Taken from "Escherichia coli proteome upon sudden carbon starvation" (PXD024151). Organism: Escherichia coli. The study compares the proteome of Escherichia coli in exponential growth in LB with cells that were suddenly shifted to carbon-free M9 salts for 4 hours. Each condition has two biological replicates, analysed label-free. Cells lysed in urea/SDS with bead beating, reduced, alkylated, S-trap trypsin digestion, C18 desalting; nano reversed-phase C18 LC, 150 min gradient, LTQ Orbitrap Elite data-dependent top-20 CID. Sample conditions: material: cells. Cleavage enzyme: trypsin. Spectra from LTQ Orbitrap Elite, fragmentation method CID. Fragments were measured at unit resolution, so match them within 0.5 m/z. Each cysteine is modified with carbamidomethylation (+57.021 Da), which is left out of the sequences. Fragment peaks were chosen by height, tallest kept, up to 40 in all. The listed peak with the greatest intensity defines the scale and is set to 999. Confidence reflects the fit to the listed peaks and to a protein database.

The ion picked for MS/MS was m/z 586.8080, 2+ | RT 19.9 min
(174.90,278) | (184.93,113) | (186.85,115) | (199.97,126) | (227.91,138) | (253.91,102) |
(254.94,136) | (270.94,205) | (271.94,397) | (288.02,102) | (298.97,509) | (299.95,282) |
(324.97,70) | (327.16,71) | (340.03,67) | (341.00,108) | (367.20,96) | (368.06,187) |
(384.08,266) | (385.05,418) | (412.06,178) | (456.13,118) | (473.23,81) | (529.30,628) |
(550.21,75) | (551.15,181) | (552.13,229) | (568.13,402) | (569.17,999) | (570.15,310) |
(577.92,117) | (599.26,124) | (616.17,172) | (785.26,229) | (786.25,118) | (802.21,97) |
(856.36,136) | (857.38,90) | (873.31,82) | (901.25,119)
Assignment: DALAGESTRPR
ID confidence: 0.99
Calculated mass: 1171.5945 Da; Error: +5.9 ppm; Bond coverage: 6 of 10; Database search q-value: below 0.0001; Protein match: Zinc transport protein ZntB (zntB, P64425); Protein positions: 68-78; Species: Escherichia coli; Residues whose order the peaks leave open: D1-A2, G5-E6, S7-R9
Annotated peaks:
y1	174.90
y5	616.17
y7	802.21
y8	873.31
b2	186.85
b3	299.95
b9	901.25
y2-H2O	253.91
y2-NH3	254.94
y7-NH3	785.26
y2 or a3	271.94
y4 or y10++	529.30
parent-H2O++	577.92
y7-NH3 iso1	786.25